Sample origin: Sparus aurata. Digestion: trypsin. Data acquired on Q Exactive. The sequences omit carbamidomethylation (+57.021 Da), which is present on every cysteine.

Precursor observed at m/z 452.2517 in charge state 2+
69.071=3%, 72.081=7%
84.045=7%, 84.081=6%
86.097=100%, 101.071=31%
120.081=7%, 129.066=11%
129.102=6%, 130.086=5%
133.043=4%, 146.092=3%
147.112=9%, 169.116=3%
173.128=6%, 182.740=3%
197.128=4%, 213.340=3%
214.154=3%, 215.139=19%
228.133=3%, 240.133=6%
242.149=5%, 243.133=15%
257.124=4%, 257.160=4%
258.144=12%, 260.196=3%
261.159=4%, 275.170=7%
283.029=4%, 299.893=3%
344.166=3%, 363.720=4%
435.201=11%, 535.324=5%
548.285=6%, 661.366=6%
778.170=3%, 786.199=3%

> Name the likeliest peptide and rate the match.
  IELLCQK (0.99)

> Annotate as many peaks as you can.
84.045 is Imm-E-H2O; 84.081 is Imm-K-NH3; 86.097 is Imm-L/I; 101.071 is Imm-Q; 129.102 is y1-H2O; 130.086 is y1-NH3; 133.043 is Imm-C(cam); 147.112 is y1; 215.139 is a2; 243.133 is b2; 257.160 is y2-H2O; 258.144 is y2-NH3; 275.170 is y2; 435.201 is y3; 548.285 is y4; 661.366 is y5